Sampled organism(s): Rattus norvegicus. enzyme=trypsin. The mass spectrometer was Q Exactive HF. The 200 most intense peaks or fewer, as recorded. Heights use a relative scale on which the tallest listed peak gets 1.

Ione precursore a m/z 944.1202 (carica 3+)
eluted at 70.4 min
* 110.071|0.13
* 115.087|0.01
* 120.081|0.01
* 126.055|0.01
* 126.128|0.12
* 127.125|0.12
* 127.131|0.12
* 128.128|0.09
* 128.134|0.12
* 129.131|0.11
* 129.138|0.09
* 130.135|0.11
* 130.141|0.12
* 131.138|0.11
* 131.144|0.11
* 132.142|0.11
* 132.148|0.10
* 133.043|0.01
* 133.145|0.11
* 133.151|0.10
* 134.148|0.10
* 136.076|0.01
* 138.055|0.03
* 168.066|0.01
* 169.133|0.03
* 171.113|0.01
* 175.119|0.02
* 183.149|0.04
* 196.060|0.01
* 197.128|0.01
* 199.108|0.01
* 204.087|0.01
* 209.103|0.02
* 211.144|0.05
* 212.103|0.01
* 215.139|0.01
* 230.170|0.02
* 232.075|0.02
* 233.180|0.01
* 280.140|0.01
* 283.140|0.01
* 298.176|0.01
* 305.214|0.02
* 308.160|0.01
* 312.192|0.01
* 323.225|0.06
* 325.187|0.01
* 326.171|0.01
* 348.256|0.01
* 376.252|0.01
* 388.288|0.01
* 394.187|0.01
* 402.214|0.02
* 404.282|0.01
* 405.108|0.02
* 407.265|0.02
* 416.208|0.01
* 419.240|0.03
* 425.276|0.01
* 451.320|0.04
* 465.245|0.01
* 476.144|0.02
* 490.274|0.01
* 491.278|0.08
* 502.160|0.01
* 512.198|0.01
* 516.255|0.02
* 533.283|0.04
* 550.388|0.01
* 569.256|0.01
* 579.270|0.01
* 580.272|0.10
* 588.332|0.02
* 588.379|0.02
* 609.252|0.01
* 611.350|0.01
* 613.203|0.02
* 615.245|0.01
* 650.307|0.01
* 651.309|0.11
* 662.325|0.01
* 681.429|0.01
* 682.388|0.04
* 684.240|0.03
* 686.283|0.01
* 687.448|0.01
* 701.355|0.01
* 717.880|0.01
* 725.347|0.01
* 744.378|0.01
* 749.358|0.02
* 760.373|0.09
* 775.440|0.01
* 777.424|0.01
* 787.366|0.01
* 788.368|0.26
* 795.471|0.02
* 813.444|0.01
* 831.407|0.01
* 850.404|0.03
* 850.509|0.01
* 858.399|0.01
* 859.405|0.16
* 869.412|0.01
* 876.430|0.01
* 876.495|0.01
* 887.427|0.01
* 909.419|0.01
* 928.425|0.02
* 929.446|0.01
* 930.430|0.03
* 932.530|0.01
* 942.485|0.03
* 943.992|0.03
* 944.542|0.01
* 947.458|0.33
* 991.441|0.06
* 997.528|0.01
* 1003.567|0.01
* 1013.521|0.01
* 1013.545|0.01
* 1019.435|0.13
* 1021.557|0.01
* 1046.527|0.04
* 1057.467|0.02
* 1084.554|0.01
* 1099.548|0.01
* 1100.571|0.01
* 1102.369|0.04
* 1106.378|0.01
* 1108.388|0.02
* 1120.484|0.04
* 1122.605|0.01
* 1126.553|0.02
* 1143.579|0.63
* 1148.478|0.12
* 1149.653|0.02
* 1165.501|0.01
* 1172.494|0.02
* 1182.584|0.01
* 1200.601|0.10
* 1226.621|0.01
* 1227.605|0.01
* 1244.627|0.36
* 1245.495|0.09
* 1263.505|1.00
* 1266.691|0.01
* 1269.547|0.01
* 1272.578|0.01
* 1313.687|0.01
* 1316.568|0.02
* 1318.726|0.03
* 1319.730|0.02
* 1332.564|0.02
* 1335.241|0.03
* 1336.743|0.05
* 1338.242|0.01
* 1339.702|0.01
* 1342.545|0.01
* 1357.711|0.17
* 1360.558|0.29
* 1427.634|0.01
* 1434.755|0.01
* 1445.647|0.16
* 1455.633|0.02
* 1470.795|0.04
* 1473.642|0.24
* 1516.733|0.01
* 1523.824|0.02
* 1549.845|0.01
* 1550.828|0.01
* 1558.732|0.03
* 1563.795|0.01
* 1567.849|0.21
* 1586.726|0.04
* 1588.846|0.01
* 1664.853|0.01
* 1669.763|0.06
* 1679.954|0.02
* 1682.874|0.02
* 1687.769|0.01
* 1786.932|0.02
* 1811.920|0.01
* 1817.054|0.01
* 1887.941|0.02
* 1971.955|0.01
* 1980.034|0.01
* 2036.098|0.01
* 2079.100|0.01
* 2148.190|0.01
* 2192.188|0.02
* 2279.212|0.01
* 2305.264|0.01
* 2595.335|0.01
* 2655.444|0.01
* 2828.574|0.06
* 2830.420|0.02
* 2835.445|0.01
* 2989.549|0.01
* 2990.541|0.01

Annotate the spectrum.
y1 +R 175.12
y3 +PF 419.24
y4 +N 533.28
y5 +E 662.33
y6 +S 749.36
y7 +T 850.40
y8 +P 947.46
y9 +V 1046.53
y10 +P 1143.58
y11 +T 1244.63
y12 +I 1357.71
y13 +L 1470.80
y14 +P 1567.85
y15 +D 1682.87
y16 +E 1811.92
y17 +C(cam) 1971.96
b1 +(tmtpro)-C(cam) 465.25
b2 +D 580.27
b3 +A 651.31
b4 +H 788.37
b5 +A 859.41
b6 +C(cam) 1019.44
b7 +E 1148.48
b8 +D 1263.51
b9 +P 1360.56
b10 +L 1473.64
b11 +I 1586.73
b12 +T 1687.77
y3-NH3 402.21
y4-NH3 516.26
y8-H2O 929.45
y8-NH3 930.43
y10-NH3 1126.55
y11-H2O 1226.62
y11-NH3 1227.61
y12-H2O 1339.70
y14-H2O 1549.85
y14-NH3 1550.83
y15-H2O 1664.85
b8-H2O 1245.50
b9-H2O 1342.55
b10-H2O 1455.63
b12-H2O 1669.76
a4 760.37
a5 831.41
a6 991.44
a7 1120.48
a9 1332.56
a10 1445.65
a11 1558.73
internal-PV-CO 169.13
internal-TP-CO 171.11
internal-PL-CO 183.15
internal-PV 197.13
internal-TP 199.11
internal-AH 209.10
internal-PL 211.14
internal-NP 212.10
internal-IT 215.14
internal-AC(cam) 232.08
internal-AHA 280.14
internal-TPV 298.18
internal-ITP 312.19
internal-DPL 326.17
internal-C(cam)ED 405.11
internal-PLIT 425.28
internal-AC(cam)ED 476.14
internal-C(cam)EDP 502.16
immonium H 110.07
immonium F 120.08
immonium C(cam) 133.04
whole tag 305.21
reporter ion 126.13
reporter ion 127.13
reporter ion 127.13
reporter ion 128.13
reporter ion 128.13
reporter ion 129.13
reporter ion 129.14
reporter ion 130.14
reporter ion 130.14
reporter ion 131.14
reporter ion 131.14
reporter ion 132.14
reporter ion 132.15
reporter ion 133.15
reporter ion 133.15
reporter ion 134.15

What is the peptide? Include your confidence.
(tmtpro)-C(cam)DAHAC(cam)EDPLITPVPTSENPFR
Estimated probability: 99%
Other contenders: nothing close

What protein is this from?
Guanine nucleotide-binding protein subunit gamma (Gng3, A6HZV1), residues 45 to 66; it is shared, with other genes numbering 1.

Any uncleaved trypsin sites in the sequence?
It has none.